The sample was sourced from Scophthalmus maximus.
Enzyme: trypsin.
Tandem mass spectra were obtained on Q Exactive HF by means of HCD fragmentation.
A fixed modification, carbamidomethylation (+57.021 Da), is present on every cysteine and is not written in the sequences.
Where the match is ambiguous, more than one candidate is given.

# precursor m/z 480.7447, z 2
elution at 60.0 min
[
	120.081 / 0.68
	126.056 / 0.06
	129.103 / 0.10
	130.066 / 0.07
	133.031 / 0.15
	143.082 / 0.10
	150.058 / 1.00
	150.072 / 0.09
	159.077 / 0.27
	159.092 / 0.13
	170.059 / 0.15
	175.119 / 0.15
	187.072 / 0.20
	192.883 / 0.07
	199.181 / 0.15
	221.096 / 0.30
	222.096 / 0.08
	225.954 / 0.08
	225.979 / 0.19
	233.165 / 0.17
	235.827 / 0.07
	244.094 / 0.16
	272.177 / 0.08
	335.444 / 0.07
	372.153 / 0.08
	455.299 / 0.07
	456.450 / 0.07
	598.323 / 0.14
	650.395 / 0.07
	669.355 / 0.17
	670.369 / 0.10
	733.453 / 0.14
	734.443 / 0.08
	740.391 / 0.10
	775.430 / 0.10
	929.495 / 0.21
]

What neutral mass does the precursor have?
In daltons, 959.475, from (m/z − 1.00728) × 2.

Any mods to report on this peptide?
None.

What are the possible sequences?
DAGAGLLAAAM [0.99]

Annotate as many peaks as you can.
internal AA 143.082, y1 150.058, a2 159.077, b2 187.072, y2 221.096, b3 244.094, b5 372.153, b7 598.323, b8 669.355, b9 740.391

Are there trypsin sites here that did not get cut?
Missed cleavages: none.

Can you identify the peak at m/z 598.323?
Identity of m/z 598.323: b7 - the first 7 residues (DAGAGLL), charge 1+.